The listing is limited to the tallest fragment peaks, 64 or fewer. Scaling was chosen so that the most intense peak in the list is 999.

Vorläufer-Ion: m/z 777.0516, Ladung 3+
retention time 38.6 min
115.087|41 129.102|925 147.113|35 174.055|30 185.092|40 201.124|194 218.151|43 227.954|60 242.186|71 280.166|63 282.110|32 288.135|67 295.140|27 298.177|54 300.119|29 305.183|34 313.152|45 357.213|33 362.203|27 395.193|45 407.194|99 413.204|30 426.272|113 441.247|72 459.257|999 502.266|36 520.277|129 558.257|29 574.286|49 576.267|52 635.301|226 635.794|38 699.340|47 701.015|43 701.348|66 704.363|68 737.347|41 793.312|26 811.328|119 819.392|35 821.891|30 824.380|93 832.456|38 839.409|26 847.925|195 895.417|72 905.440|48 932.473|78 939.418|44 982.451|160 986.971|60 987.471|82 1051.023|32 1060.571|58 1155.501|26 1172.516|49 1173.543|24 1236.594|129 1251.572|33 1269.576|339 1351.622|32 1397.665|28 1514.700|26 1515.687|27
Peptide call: DIKYDPSLKPW[Trp->Kynurenin]SASYDPGSAK [90%]
PTMs: oxidation to kynurenine on W11 | Calculated mass: 2328.1274 Da | Cleavages seen: 18 of 20 | Stretches of unproven order: D1-I2, P6-S7
Peak assignments: y1 (147.11), y2 (218.15), y3 (305.18), y4 (362.20), y5 (459.26), y6 (574.29), y7 (737.35), y8 (824.38), y9 (895.42), y10 (982.45), y11 (1172.52), y12 (1269.58), y13 (1397.67), y13++ (699.34), y16++ (847.93), y17++ (905.44), y18++ (986.97), y19++ (1051.02), y19+++ (701.02), b3 (357.21), b4 (520.28), b5 (635.30), b7 (819.39), b8 (932.47), b9 (1060.57), y1-H2O (129.10), y5-H2O (441.25), y11-NH3 (1155.50), y12-H2O (1251.57), y16-NH3++ (839.41), b4-H2O (502.27), a2 (201.12), int. PS (185.09), int. IK (242.19), int. PSL-H2O (280.17), int. DPS-H2O (282.11), int. PW[Trp->Kynurenin] (288.14), int. PSL (298.18), int. DPS (300.12), int. PGSA (313.15), int. KYD (407.19), int. DPSL (413.20), int. PSLK (426.27), y19+++ isotope (701.35), y18++ isotope (987.47)

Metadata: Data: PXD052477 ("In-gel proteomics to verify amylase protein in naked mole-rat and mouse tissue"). The study covers Mus musculus and Heterocephalus glaber. Tissue homogenized in RIPA, SDS-PAGE, gel bands (22-65 kDa) excised, reduced, alkylated, trypsin digested, StageTip cleanup; nanoLC C18 on Orbitrap Exploris 480 with FAIMS (-40/-60 V), DDA top 12. Experimental condition: extract: in-gel tryptic digest. Proteolysis was carried out with trypsin. Recorded with HCD fragmentation (instrument: Orbitrap Exploris 480).